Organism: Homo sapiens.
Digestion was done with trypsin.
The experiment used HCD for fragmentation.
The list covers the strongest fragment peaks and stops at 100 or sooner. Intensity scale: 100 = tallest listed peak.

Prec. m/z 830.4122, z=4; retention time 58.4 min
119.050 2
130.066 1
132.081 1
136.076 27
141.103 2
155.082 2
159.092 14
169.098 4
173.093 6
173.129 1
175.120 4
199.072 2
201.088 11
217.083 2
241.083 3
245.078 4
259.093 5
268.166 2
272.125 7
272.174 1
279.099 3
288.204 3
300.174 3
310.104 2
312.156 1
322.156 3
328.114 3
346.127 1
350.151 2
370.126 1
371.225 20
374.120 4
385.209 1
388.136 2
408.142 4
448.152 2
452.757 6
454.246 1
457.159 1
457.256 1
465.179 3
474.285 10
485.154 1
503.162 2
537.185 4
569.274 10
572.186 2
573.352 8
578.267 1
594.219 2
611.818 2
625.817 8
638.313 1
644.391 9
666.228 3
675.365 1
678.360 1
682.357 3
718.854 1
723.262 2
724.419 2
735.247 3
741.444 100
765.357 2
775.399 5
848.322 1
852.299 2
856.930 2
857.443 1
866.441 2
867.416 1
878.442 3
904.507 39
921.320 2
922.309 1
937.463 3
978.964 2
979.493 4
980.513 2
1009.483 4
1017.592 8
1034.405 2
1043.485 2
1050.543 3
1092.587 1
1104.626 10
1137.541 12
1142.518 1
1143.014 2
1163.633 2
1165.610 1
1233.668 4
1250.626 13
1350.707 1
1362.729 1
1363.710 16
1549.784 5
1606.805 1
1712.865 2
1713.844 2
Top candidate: AEALDGAHLMQILWYDEEESLYPAVWLR
Assignment confidence: 99%
Calculated mass: 3317.6067 Da; Explained intensity: 87%; Observed mass: 3317.620 Da
What each peak is: 136.08: Y immonium, 141.10: int(PA-CO), 159.09: W immonium, 169.10: int(PA), 173.09: a2+, 175.12: y1+, 199.07: int(ES-H2O), 201.09: b2+, 217.08: int(ES), 241.08: int(EE-H2O), 245.08: int(DE), 259.09: int(EE), 268.17: int(PAV), 272.13: b3+, 279.10: int(YD), 288.20: y2+, 300.17: int(LW), 322.16: int(WY-CO), 328.11: int(EES-H2O), 346.13: int(EES), 350.15: int(WY), 370.13: int(EEE-H2O), 371.23: y6++, 374.12: int(DEE), 385.21: b4+, 388.14: int(EEE), 408.14: int(YDE), 452.76: y7++, 454.25: int(PAVW), 457.26: y3-NH3+, 465.18: int(WYD), 474.29: y3+, 503.16: int(DEEE), 537.19: int(YDEE), 569.27: b11++, 573.35: y4+, 578.27: int(LWYD), 594.22: int(WYDE), 625.82: b12++, 644.39: y5+, 682.36: b13++, 724.42: y6-NH3+, 741.44: y6+, 765.36: b8+, 775.40: b14++, 856.93: b15++, 878.44: b9+, 904.51: y7+, 978.96: b17++, 1009.48: b10+, 1017.59: y8+, 1043.49: b18++, 1104.63: y9+, 1137.54: b11+, 1142.52: b20-H2O++, 1143.01: b20-NH3++, 1233.67: y10+, 1250.63: b12+, 1363.71: b13+, 1549.78: b14+, 1712.87: b15+